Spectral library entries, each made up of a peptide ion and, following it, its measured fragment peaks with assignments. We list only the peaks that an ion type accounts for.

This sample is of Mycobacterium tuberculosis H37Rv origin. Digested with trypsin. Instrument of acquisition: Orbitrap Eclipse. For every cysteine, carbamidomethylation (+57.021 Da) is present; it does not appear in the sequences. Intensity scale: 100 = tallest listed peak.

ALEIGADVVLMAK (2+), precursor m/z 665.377
(129.102 | 24) y1-H2O
(147.113 | 11) y1
(157.134 | 100) a2
(185.129 | 70) b2
(201.124 | 9) y2-NH3
(215.140 | 32) internal LE-CO
(218.151 | 14) y2
(243.135 | 14) internal LE
(244.095 | 9) internal GAD
(314.173 | 43) b3
(343.163 | 14) internal GADV
(349.193 | 23) y3
(462.276 | 35) y4
(484.280 | 9) b5
(555.318 | 15) b6
(561.348 | 19) y5
(660.414 | 9) y6
(769.404 | 9) b8
(775.445 | 19) y7
(846.474 | 29) y8
(903.505 | 81) y9
(1016.582 | 39) y10
(1145.627 | 18) y11
Match confidence: 99%

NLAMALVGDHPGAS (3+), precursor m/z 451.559
(110.071 | 63) imm H
(159.077 | 16) y2-H2O
(200.139 | 64) a2
(226.119 | 38) internal PGA
(228.135 | 62) b2
(274.125 | 22) internal AMA
(299.172 | 92) b3
(310.115 | 61) internal GDH
(313.153 | 16) y4-H2O
(331.162 | 100) y4
(409.187 | 31) internal VGDH
(430.213 | 24) b4
(473.255 | 20) a5
(484.225 | 21) b5-NH3
(501.249 | 32) b5
(640.270 | 81) y7
(739.339 | 42) y8
Match confidence: 99%